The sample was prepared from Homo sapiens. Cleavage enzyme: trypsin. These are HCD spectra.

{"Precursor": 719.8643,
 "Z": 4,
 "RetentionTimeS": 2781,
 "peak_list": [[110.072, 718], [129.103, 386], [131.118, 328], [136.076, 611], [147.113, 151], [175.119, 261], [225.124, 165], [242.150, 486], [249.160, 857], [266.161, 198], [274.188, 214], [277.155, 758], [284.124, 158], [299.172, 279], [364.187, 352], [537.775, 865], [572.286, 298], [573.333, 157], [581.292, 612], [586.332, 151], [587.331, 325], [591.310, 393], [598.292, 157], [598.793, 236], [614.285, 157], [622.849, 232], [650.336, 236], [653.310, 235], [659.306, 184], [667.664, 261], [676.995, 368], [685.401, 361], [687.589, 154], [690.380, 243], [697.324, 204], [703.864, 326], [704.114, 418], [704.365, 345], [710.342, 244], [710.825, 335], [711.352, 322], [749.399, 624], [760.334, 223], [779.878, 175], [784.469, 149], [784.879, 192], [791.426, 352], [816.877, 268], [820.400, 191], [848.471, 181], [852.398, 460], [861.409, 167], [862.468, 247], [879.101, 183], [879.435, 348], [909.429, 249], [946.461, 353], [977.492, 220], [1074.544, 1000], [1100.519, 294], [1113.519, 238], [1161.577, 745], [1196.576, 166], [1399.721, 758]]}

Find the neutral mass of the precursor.
The neutral mass is 2875.428 Da, from (m/z − 1.00728) × 4.

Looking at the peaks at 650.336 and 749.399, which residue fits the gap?
The gap amounts to 99.063; the matching residue is valine (V) at residue mass 99.068.

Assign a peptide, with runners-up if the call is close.
* LQGLHKPVYHALSDC[Carbamidomethyl]GDHVVIM[Oxidation]NTR	secure, 99%

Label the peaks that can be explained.
110.072: Imm-H, 136.076: Imm-Y, 175.119: y1, 225.124: b2-NH3, 242.150: b2, 299.172: b3, 586.332: y5-CH4SO, 587.331: b10(2+), 614.285: y16(3+), 622.849: b11(2+), 650.336: y5, 659.306: y11(2+), 676.995: b18(3+), 685.401: y6-CH4SO, 703.864: p-CH4SO(4+), 704.114: p-CH4SO(4+) 13C, 704.365: p-CH4SO(4+) 13C2, 749.399: y6, 760.334: y13(2+), 784.469: y7-CH4SO, 784.879: y14-CH4SO(2+), 816.877: y14(2+), 820.400: y15-CH4SO(2+), 848.471: y7, 852.398: y15(2+), 879.101: y23(3+), 879.435: y23(3+) 13C, 946.461: b17(2+), 1100.519: y19(2+)

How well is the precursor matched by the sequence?
Referenced to the computed m/z of 719.8628, the error is +2.1 ppm.

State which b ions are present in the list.
b2, b3, b10, b11, b17 and b18.